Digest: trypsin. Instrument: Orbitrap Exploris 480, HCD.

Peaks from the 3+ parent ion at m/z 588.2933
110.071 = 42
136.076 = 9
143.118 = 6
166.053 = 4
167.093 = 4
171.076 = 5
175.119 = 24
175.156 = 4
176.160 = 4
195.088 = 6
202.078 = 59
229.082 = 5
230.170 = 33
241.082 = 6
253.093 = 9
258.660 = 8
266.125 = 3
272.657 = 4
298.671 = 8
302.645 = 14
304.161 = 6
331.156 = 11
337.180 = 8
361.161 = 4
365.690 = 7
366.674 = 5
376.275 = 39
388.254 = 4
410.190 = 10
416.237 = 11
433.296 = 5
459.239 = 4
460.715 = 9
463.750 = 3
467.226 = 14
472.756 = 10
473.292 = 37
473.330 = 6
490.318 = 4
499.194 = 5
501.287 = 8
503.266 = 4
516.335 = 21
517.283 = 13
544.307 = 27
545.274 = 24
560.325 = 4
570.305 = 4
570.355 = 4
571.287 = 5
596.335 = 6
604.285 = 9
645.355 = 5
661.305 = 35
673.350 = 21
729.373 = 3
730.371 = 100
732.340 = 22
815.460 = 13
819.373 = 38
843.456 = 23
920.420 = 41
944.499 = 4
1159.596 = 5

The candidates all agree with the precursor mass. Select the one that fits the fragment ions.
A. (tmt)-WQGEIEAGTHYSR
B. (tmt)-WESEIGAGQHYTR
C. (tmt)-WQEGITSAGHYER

It is C, (tmt)-WQEGITSAGHYER.

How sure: 0.99
Peak labels: imm. H 110.071 | imm. Y 136.076 | int(GH-CO) 167.093 | y1 175.119 | int(GH) 195.088 | whole tag 230.170 | int(AGH) 266.125 | y4(2+) 302.645 | y2 304.161 | y5(2+) 331.156 | y6(2+) 366.674 | a1 388.254 | y7(2+) 410.190 | y8(2+) 460.715 | y3 467.226 | b2 544.307 | y4 604.285 | a3 645.355 | y5 661.305 | b3 673.350 | b4 730.371 | y6 732.340 | a5 815.460 | y7 819.373 | b5 843.456 | y8 920.420 | b6 944.499 | b9 1159.596